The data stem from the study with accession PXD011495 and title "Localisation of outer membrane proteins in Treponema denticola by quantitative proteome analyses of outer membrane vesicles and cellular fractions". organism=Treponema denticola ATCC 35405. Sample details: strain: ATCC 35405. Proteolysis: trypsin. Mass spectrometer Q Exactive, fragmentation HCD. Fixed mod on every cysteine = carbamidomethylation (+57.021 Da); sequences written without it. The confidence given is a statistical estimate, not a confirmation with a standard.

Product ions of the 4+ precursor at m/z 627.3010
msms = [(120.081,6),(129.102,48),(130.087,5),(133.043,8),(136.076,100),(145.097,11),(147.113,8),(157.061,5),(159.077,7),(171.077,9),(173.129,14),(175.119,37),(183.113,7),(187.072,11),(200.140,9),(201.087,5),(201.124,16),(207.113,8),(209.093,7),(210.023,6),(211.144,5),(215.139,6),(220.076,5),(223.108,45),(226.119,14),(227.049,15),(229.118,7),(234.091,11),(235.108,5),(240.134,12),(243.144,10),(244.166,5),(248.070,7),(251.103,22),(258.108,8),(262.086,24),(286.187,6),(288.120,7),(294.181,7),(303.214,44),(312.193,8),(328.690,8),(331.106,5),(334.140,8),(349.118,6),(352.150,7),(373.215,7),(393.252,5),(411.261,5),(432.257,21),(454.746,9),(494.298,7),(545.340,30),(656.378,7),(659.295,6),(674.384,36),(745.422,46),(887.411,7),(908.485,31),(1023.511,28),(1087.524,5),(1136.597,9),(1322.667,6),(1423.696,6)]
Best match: TCSYTVNKETGELDYAEIEKR [99%]
Elemental formula: C106H168N28O40S
Calculated monoisotopic mass: 2505.1693 Da
Error: +2.2 ppm
Explained intensity: 75%
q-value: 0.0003
Species: Treponema denticola
Observed mass: 2505.175 Da
Order taken from the database: T1-C2, Y4-E9, G11-E12
Peak labels: 175.119 [y1]; 303.214 [y2]; 432.257 [y3]; 545.340 [y4]; 674.384 [y5]; 745.422 [y6]; 373.215 [y6++]; 908.485 [y7]; 454.746 [y7++]; 1023.511 [y8]; 1136.597 [y9]; 1322.667 [y11]; 1423.696 [y12]; 262.086 [b2]; 349.118 [b3]; 286.187 [y2-NH3]; 656.378 [y5-H2O]; 328.690 [y5-H2O++]; 331.106 [b3-H2O]; 234.091 [a2]; 159.077 [internal TG]; 173.129 [internal TV-CO]; 183.113 [internal TV-H2O]; 187.072 [internal GE]; 201.087 [internal AE]; 201.124 [internal TV]; 207.113 [internal YA-CO]; 220.076 [internal CS-CO]; 223.108 [internal SY-CO]; 229.118 [internal LD]; 235.108 [internal YA]; 243.144 [internal NK]; 248.070 [internal CS]; 251.103 [internal SY]; 288.120 [internal ETG]; 334.140 [internal SYT-H2O]; 352.150 [internal SYT]; 133.043 [immonium C(cam)]; 136.076 [immonium Y]